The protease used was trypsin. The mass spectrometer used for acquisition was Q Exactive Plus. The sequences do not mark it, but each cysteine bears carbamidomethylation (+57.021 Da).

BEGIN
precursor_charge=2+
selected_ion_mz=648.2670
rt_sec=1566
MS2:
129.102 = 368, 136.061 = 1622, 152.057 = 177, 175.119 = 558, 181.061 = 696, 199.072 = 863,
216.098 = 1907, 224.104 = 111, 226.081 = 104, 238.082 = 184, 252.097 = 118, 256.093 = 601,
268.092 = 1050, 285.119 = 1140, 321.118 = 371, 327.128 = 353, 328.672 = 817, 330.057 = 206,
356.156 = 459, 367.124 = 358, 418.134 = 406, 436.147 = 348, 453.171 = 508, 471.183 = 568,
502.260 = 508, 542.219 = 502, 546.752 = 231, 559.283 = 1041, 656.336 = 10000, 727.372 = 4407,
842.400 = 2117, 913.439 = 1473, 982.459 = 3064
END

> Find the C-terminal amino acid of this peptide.
Arginine (R).

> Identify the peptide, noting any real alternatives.
SQS(ph)ADAPGPTER, probability 99%

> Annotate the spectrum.
175.119,y1
502.260,y4
559.283,y5
656.336,y6
328.672,y6^2+
727.372,y7
842.400,y8
913.439,y9
216.098,b2
982.459,y10-H3PO4
199.072,b2-NH3
285.119,b3-H3PO4
356.156,b4-H3PO4
471.183,b5-H3PO4
542.219,b6-H3PO4

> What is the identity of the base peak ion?
m/z 656.336 is y6: the last 6 residues (PGPTER), charge 1+.

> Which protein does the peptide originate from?
Homer protein homolog 3 (HOMER3, Q9NSC5), residues 157 to 168.